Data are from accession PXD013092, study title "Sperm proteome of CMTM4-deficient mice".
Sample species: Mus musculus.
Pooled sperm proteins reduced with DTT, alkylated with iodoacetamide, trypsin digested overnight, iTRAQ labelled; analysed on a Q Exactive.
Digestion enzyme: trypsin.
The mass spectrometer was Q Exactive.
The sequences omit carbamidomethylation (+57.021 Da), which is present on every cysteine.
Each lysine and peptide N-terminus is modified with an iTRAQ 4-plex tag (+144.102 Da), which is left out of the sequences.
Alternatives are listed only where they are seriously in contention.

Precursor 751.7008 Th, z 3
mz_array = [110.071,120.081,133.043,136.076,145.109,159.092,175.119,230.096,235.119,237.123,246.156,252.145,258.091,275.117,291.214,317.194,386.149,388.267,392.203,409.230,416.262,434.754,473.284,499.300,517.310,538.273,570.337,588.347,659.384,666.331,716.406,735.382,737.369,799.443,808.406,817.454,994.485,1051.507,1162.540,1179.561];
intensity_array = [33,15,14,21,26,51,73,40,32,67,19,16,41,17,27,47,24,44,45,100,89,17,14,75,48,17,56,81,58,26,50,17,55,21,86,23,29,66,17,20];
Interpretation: TAVTAAGTPCQGWAAQEPHR - 99%
Chemical formula: C93[13C]3H149N30[15N]O30S
Calculated monoisotopic mass: 2252.0878 Da
Share of listed intensity explained: 87%
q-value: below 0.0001
Protein's organism: Mus musculus
Precursor neutral mass: 2252.081 Da
Residues the ladder does not order: P9-C10, P18-H19
Peak labels:
  110.071 immonium H
  133.043 immonium C(cam)
  145.109 cleaved tag
  159.092 immonium W
  175.119 y1
  230.096 PC-CO internal
  235.119 PH internal
  246.156 b1
  258.091 PC internal
  317.194 b2
  386.149 PCQ internal
  388.267 a3
  392.203 y3-NH3
  409.230 y3
  416.262 b3
  499.300 b4-H2O
  517.310 b4
  538.273 y4
  570.337 b5-H2O
  588.347 b5
  659.384 b6
  666.331 y5
  716.406 b7
  737.369 y6
  799.443 b8-H2O
  808.406 y7
  817.454 b8
  994.485 y8
  1051.507 y9
  1162.540 y10-NH3
  1179.561 y10